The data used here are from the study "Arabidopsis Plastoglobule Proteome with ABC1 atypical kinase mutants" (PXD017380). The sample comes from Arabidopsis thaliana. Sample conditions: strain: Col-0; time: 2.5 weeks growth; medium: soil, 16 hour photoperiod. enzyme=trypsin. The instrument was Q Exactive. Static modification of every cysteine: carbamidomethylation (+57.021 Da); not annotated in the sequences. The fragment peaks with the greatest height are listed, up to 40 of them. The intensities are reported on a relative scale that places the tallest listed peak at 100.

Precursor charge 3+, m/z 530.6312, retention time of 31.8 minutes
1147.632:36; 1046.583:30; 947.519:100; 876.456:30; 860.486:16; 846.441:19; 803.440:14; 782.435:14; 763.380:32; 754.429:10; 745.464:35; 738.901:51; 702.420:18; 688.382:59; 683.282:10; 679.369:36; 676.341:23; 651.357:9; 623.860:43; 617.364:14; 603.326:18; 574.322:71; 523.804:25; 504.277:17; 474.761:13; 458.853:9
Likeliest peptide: LTEVTVSDKLESLR
Est. probability: 0.99
Mass error: +2.9 ppm; Explained intensity: 71%; Backbone bonds with an ion: 10 of 13; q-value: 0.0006; Precursor neutral mass: 1588.872 Da; Order taken from the database: E11-R14
Peak identities: 947.519 -> y8 | 574.322 -> y10++ | 688.382 -> y12++ | 738.901 -> y13++ | 623.860 -> y11++ | 679.369 -> y12-H2O++ | 1147.632 -> y10 | 745.464 -> y6 | 1046.583 -> y9 | 523.804 -> y9++ | 504.277 -> y4 | 860.486 -> y7 | 617.364 -> y5